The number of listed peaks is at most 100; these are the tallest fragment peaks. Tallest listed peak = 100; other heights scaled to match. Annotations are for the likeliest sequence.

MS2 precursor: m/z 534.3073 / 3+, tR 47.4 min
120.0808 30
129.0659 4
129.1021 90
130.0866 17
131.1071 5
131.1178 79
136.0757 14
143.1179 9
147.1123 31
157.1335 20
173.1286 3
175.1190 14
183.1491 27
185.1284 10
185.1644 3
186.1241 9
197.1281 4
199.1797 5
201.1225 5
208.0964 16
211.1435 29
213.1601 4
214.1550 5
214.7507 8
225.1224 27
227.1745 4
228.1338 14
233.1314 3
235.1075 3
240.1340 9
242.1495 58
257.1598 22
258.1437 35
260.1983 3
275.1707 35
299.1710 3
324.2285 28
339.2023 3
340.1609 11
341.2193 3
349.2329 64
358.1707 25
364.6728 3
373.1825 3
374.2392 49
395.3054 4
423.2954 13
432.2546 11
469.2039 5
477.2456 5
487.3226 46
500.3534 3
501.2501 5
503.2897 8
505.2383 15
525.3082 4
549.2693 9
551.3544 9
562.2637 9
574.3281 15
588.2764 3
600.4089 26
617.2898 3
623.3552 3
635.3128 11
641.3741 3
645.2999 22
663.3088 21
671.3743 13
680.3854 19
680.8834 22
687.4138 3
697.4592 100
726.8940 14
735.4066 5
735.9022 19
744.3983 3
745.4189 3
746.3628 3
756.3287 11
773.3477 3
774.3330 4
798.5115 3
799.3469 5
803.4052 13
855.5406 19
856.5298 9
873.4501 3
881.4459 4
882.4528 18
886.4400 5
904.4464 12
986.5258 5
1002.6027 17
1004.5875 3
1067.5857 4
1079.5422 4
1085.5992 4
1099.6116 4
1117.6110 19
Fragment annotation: immonium F (120.0808), y1-18 (129.1021), y1-17 (130.0866), y1 (147.1123), int. PL-28 (183.1491), int. IV-28 (185.1644), int. GK (186.1241), int. LI-28 (199.1797), int. PL (211.1435), int. IV (213.1601), a2 (214.1550), b2-17 (225.1224), int. LI (227.1745), int. VQ (228.1338), b2 (242.1495), y2-18 (257.1598), y2-17 (258.1437), y2 (275.1707), b3 (299.1710), int. PLI (324.2285), int. IVQ (341.2193), y6^2 (349.2329), int. GGKD (358.1707), y3 (374.2392), int. PLIV (423.2954), y4 (487.3226), b10^2 (501.2501), int. PLIVQ (551.3544), y5 (600.4089), y11^2 (623.3552), y13-18^2 (671.3743), y13^2 (680.3854), y13^2 M+1 (680.8834), y6 (697.4592), y14-18^2 (735.4066), y14-17^2 (735.9022), y7 (798.5115), b8 (803.4052), y8 (855.5406), b9-18 (886.4400), b9 (904.4464), y9 (1002.6027), y10-18 (1099.6116), y10 (1117.6110)
Peptide call: LQGGKDFGTPLIVQK
Conf.: 0.99
PTMs: none
Theoretical neutral mass: 1599.8984 Da
Precursor mass error: +1.0 ppm
Explained intensity: 67%
Cleavages seen: 13 of 14
Neutral mass: 1599.900 Da
Looks chimeric with: AEKPDEEILAAGISR, 3+, precursor 533.62. Ions: y1 (175.1190), y4 (432.2546), y5 (503.2897), y6 (574.3281), y7 (687.4138), b7 (799.3469)

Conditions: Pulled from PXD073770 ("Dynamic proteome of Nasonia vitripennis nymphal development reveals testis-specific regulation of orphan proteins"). Species sampled: Nasonia vitripennis. Protein cleavage by trypsin. Mass spectrometer used: Q Exactive HF.